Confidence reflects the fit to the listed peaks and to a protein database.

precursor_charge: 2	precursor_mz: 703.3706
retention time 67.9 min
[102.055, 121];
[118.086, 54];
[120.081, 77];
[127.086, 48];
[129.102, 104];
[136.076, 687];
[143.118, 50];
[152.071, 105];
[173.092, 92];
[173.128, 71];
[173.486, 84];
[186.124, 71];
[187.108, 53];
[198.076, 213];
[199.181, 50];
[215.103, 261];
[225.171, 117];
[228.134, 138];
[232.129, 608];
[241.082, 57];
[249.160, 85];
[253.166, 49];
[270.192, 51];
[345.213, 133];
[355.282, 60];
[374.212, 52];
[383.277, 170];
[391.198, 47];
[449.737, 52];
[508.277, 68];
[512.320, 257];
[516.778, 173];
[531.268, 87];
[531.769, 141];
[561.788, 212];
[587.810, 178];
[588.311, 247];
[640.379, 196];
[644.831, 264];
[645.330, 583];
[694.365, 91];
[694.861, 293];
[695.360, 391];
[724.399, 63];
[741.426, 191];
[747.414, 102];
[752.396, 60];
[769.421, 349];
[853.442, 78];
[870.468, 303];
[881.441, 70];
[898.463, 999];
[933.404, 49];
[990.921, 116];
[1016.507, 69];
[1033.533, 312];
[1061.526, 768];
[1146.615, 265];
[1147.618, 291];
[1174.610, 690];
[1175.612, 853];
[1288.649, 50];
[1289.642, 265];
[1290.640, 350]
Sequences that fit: {"RLIEQEEYLNV": "very high"}
Mass error: +1.2 ppm
Matched intensity: 73%
Cleavages seen: 9 of 10
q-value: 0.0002
Protein match: Structural maintenance of chromosomes protein 4 (SMC4, Q9NTJ3)
Location: 827-837
Taxon: Homo sapiens
Stretches of unproven order: R1-L2
Labelled peaks:
  898.463 b7
  1175.612 b9 iso1
  1061.526 b8
  1174.610 b9
  136.076 imm. Y
  232.129 y2
  695.360 p-NH3^2 iso1
  769.421 b6
  1033.533 a8
  870.468 a7
  694.861 p-NH3^2
  1147.618 a9 iso1
  1146.615 a9
  644.831 b10^2
  215.103 y2-NH3
  512.320 b4
  588.311 b9^2 iso1
  640.379 b5
  741.426 a6
  587.810 b9^2
  383.277 b3
  228.134 int(LN)
  345.213 y3
  102.055 imm. E
  694.365 p-H2O^2
  531.268 b8^2
  881.441 b7-NH3
  508.277 y4
  355.282 a3
  752.396 b6-NH3
  118.086 y1
  449.737 b7^2
  270.192 b2
  1288.649 b10
  253.166 b2-NH3
  391.198 int(YLN)

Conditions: organism=Homo sapiens. Sample conditions: run type: fraction series; strain: SK-N-MC expressing HLA-A*02:01; material: cells; health: Ewing sarcoma; treatment: interferon gamma; dose: 100 IU/mL; time: 24 h; extract: HLA class I peptides (bb7.2 immunoprecipitation); fraction: 1. Enzyme field: none; sample not digested. The instrument was Orbitrap Fusion, and the fragmentation method was HCD.